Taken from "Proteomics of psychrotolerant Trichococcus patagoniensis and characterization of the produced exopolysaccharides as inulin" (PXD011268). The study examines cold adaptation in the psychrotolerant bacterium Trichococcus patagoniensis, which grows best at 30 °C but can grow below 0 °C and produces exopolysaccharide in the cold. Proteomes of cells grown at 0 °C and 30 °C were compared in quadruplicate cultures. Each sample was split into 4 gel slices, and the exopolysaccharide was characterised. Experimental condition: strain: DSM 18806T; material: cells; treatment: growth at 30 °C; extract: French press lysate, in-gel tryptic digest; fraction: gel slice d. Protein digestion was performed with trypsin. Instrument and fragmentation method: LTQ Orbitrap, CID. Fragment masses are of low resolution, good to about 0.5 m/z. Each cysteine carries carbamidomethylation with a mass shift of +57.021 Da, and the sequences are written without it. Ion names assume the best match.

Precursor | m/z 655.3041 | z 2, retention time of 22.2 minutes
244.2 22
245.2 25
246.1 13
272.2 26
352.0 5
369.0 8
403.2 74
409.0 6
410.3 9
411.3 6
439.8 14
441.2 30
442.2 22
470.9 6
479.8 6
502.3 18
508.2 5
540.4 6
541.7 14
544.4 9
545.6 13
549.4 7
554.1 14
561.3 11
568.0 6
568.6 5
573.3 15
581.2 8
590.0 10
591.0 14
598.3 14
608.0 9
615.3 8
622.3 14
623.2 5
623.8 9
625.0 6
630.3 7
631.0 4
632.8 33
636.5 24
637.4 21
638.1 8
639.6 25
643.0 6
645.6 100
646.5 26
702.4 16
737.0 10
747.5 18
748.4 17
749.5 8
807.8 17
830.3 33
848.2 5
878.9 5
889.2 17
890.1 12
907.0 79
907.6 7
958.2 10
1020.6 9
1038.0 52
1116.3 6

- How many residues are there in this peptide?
  It contains 11 residues.

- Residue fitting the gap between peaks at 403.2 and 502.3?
  A difference of 99.1 is observed; it matches valine (V), residue mass 99.1.

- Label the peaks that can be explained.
  272.2 is y2 +PR, 403.2 is y3 +M, 502.3 is y4 +V, 573.3 is y5 +A, 702.4 is y6 +E, 830.3 is y7 +Q, 958.2 is y8 +Q, 479.8 is y8^2, 561.3 is y9^2 +Y, 591.0 is b5-NH3, 889.2 is b8-H2O, 590.0 is y10^2 or b5-H2O

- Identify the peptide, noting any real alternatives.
  MGYQQEAVMPR
How sure: almost certain, 99%

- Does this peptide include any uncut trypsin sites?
  None were missed.